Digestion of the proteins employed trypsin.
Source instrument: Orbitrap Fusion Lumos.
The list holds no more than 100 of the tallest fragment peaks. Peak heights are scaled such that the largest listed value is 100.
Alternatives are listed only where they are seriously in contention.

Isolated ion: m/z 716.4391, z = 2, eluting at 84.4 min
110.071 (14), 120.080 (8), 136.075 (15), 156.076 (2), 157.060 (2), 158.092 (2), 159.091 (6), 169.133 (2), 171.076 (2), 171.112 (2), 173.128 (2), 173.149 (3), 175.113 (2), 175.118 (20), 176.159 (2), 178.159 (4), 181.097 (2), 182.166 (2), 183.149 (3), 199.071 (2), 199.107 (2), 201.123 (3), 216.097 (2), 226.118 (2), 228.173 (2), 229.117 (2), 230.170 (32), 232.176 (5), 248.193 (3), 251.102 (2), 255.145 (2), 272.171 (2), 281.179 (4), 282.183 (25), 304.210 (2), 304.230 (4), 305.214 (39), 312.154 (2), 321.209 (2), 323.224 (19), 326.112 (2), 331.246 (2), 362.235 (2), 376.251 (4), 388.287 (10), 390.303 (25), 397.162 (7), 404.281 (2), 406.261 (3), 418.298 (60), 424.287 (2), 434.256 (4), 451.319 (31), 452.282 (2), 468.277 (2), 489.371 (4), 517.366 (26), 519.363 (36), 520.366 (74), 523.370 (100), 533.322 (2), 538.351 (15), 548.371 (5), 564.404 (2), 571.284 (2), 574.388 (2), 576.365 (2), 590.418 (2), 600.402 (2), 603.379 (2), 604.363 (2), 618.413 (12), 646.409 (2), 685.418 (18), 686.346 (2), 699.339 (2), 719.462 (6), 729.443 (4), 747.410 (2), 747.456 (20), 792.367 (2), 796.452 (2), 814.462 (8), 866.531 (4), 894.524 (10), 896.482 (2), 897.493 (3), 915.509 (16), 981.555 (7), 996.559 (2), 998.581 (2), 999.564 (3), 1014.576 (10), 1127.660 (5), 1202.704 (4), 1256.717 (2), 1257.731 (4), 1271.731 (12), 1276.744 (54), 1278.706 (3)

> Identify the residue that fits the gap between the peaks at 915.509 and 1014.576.
Spacing 99.067 -> valine (V), residue mass 99.068.

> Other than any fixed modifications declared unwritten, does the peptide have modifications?
Yes; a TMTpro tag on the N-terminus and a TMTpro tag on K7.

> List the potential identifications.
{"[+304.2071]-LVTEFSK[+304.2071]": "confident"}

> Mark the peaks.
b1 (418.298), intact tag (305.214), y1 (451.319), b2 (517.366), a1 (390.303), b4 (747.456), y3 (685.418), y5 (915.509), y2 (538.351), b3 (618.413), y6 (1014.576), b5 (894.524), Imm-F (120.080), y4 (814.462), b6 (981.555), a4 (719.462), b4-H2O (729.443), a2 (489.371), a5 (866.531), y5-H2O (897.493), b3-H2O (600.402), y4-H2O (796.452), a3 (590.418), y6-H2O (996.559)

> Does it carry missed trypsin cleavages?
It has none.